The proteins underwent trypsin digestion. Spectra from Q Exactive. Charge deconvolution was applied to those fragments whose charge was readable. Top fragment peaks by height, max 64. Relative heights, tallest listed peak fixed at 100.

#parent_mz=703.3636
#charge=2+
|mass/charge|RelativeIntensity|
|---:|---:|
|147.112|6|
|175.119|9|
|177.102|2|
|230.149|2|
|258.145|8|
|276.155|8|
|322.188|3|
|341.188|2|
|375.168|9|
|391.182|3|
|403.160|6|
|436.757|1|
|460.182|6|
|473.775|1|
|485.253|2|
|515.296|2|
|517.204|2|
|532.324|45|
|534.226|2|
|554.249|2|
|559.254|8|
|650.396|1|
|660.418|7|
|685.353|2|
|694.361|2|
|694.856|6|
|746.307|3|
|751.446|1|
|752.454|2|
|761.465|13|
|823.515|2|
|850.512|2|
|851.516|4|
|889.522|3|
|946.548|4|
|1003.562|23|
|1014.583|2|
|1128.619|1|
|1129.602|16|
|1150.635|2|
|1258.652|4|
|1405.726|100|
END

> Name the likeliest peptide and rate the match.
[Gln->pyro-Glu]-QSGFGGQTKPIFR
Probability: 0.99

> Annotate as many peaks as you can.
y_1 at 175.119, internal TK at 230.149, y_2 at 322.188, a_4 at 375.168, b_4 at 403.160, y_7-NH3^2 at 436.757, b_5 at 460.182, y_8^2 at 473.775, y_4-NH3 at 515.296, b_6 at 517.204, y_4 at 532.324, y_5 at 660.418, parent-H2O^2 at 694.361, parent-NH3^2 at 694.856, b_8 at 746.307, y_6 at 761.465, y_7 at 889.522, y_8 at 946.548, y_9 at 1003.562, y_10 at 1150.635, parent at 1405.726

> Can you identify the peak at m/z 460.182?
m/z 460.182 is b_5: the first 5 residues (QSGFG), charge 1+.

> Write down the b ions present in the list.
b4, b5, b6 and b8.